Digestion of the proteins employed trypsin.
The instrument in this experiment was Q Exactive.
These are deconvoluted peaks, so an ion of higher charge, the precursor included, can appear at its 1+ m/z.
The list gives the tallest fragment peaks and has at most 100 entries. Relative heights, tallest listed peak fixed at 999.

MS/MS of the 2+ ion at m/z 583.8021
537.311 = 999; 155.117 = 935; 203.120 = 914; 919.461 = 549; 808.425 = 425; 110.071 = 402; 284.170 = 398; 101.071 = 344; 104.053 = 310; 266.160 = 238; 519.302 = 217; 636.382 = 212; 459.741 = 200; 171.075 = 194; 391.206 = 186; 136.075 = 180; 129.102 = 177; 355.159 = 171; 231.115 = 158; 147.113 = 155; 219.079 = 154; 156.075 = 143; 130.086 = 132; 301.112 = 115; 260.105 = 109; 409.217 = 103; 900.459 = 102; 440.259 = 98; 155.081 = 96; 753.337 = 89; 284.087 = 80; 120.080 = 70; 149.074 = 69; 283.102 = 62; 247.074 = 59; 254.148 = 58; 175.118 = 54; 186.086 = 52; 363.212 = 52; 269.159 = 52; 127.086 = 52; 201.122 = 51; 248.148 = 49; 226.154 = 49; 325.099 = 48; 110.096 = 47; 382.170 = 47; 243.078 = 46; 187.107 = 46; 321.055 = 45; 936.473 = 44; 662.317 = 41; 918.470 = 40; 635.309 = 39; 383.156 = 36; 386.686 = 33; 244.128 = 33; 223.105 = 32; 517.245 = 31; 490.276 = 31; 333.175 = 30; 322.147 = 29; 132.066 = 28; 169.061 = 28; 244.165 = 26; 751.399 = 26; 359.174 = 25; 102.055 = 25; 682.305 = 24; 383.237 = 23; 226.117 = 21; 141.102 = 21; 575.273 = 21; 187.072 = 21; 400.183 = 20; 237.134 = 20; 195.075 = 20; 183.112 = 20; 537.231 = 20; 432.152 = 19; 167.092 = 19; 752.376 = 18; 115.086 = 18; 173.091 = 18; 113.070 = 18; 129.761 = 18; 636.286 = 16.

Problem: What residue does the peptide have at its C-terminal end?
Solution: Lysine (K)

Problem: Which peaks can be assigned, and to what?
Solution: {"imm Q": 101.071, "imm M": 104.053, "imm H": 110.071, "internal PG-28": 127.086, "y1-18": 129.102, "y1-17": 130.086, "y1": 147.113, "internal PG": 155.081, "internal QG": 186.086, "a2": 203.120, "b2": 231.115, "internal VH": 237.134, "internal VPG": 254.148, "internal MQ": 260.105, "y2-18": 266.160, "y5^2+": 269.159, "y2": 284.170, "internal QGD": 301.112, "b3": 359.174, "y3": 383.237, "internal PGVH": 391.206, "internal QGDV": 400.183, "internal MQGD": 432.152, "y4": 440.259, "y9-18^2+": 459.741, "y5": 537.311, "y6": 636.382, "y7": 751.399, "y8": 808.425, "y9-18": 918.470, "y9-17": 919.461}

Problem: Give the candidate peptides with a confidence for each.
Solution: VMQGDVPGVHK (99%)